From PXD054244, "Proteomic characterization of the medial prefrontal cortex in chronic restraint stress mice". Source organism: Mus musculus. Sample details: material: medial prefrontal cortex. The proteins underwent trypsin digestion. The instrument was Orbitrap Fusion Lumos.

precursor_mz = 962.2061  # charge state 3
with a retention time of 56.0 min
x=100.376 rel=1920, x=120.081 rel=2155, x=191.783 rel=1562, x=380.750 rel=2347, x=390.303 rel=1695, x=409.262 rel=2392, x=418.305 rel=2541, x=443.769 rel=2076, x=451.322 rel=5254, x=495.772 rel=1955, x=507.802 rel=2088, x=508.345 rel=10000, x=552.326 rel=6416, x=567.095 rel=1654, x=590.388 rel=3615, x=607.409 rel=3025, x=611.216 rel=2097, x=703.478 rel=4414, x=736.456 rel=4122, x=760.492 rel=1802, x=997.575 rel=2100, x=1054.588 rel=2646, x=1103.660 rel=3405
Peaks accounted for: 451.322 y1, 508.345 y2, 607.409 y3, 736.456 y4, 997.575 y6, 1054.588 y7, 418.305 b1, 590.388 b3, 703.478 b4, 760.492 b5, 1103.660 b9, 390.303 a1, 120.081 Imm-F
Putative peptide: (tmtpro)-LATLGGSQALGLDSEIGNFEVGK(tmtpro)
Confidence in the match: 90%
Chemical formula: C115[13C]14H212N28[15N]4O41
Bonds covered: 11 of 22
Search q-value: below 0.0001
Order not fixed by the main ion series: A2-T3, G6-A9, L10-I16, N18-F19